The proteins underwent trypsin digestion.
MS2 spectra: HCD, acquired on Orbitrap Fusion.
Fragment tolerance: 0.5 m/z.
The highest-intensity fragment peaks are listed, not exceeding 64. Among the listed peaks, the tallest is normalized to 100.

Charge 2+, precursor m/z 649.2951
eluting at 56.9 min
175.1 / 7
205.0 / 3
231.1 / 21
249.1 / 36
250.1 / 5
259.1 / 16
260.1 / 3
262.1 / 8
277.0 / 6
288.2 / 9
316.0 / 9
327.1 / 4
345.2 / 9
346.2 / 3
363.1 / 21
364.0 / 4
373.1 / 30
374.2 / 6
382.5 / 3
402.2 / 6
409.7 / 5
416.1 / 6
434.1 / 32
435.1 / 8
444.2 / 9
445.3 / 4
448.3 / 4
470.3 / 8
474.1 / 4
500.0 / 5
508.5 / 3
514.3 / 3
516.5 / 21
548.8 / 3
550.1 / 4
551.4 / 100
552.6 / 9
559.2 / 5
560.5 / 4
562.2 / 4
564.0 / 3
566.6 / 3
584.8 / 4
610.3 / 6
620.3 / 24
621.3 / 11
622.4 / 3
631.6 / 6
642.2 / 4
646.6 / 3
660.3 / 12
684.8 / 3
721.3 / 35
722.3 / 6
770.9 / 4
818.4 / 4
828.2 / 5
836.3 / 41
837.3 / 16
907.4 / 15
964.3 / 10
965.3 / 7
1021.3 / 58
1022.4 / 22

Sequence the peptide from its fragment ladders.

The precursor at m/z 649.2951, charge 2+, has a neutral mass of 1296.576 Da.

y ions read from the C-terminal end; the starting point is water plus a proton (19.018):
y1 175.1: +156.1 = R
y2 262.1: +87.0 = S
y3 363.1: +101.0 = T
y4 434.1: +71.0 = A
y5 620.3: +186.2 = W
y6 721.3: +101.0 = T
y7 836.3: +115.0 = D
y8 907.4: +71.1 = A
y9 964.3: +56.9 = G
y10 1021.3: +57.0 = G
From the end of the y ladder to the whole peptide (MH+): 276.3 = possibly E + F, or E + M(+15.99), or L/I + Y

So far the sequence reads <276.3>GGADTWATSR, with masses in place of the unread parts.

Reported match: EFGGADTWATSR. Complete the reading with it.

276.3 = EF (calculated 276.111)
Whole peptide: calculated 1296.573 Da, measured 1296.576.

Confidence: 0.99
Peaks accounted for: 175.1 (y1), 262.1 (y2), 363.1 (y3), 434.1 (y4), 620.3 (y5), 721.3 (y6), 836.3 (y7), 907.4 (y8), 964.3 (y9), 1021.3 (y10), 584.8 (y11 2+), 277.0 (b2), 345.2 (y3-H2O), 416.1 (y4-H2O), 818.4 (y7-H2O), 259.1 (b2-H2O), 316.0 (b3-H2O), 373.1 (b4-H2O), 444.2 (b5-H2O), 559.2 (b6-H2O), 249.1 (a2), 364.0 (y3 isotope), 374.2 (b4-H2O isotope), 435.1 (y4 isotope), 445.3 (b5-H2O isotope), 621.3 (y5 isotope), 722.3 (y6 isotope), 837.3 (y7 isotope), 965.3 (y9 isotope), 1022.4 (y10 isotope)